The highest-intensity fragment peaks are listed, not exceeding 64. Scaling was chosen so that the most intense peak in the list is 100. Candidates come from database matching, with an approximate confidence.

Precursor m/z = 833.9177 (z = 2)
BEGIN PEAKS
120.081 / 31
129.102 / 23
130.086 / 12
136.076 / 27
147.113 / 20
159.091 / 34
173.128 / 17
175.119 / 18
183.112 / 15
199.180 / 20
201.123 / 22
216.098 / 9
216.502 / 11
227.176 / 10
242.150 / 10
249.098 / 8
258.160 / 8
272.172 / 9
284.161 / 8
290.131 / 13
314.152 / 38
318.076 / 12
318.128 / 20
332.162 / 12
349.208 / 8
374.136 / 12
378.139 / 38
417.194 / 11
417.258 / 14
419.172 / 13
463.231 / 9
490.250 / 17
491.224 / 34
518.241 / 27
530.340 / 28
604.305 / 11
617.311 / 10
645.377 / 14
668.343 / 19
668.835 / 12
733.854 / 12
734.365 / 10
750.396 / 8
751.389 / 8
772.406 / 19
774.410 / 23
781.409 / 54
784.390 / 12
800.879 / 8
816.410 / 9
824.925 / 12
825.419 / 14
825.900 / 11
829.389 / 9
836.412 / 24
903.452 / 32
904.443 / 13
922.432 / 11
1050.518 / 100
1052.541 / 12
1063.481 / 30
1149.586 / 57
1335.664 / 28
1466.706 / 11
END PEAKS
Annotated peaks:
y1 147.11
y4 417.26
y5 530.34
y7 774.41
y8 903.45
y9 1050.52
y10 1149.59
y11 1335.66
y11^2+ 668.34
y12 1466.71
y12^2+ 733.85
y13^2+ 784.39
b2 201.12
b3 332.16
b4 518.24
b5 617.31
y1-H2O 129.10
y1-NH3 130.09
b2-H2O 183.11
b3-H2O 314.15
a2 173.13
a4 490.25
internal MW-CO 290.13
internal MW 318.13
internal MWV 417.19
internal TMW 419.17
immonium F 120.08
immonium W 159.09
Peptide call: VTMWVFEEDIGGRK
Est. probability: 99%
Species: Mus musculus

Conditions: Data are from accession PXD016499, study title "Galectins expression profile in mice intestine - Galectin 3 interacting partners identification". Origin (species): Mus musculus. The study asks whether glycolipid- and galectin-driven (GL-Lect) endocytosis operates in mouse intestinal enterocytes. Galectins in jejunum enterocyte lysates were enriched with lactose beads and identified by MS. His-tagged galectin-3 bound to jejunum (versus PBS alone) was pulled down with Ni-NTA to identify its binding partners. Experimental condition: strain: C57BL/6; material: jejunum enterocytes. Digested with trypsin. Peptides were fragmented with HCD.